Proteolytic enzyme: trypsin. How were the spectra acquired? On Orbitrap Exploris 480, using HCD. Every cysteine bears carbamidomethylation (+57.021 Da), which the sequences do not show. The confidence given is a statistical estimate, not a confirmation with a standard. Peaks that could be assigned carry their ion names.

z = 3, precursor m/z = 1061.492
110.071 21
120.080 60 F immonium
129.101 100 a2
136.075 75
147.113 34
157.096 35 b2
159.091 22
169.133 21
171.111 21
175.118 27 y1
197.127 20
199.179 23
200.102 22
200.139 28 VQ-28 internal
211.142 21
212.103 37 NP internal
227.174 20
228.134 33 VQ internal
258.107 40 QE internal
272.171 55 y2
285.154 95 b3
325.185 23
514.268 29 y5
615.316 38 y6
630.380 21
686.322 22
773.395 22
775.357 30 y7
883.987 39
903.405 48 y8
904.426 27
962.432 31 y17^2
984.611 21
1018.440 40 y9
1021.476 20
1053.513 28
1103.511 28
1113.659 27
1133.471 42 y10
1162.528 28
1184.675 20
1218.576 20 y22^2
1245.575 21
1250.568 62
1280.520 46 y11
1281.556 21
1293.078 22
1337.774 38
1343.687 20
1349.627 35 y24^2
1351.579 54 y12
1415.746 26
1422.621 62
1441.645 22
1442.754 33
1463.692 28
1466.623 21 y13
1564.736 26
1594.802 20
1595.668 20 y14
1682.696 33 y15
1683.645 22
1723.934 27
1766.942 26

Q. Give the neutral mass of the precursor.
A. Taking the proton mass 1.00728 off the m/z and then multiplying by 3 gives 3181.454 Da.

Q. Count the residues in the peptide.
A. Residue count: 29.

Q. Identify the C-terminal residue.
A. Arginine, written R.

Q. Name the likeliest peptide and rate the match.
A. GVQEADFLANVDKLSEDAFDDQCTGANPR
Estimated probability: 90%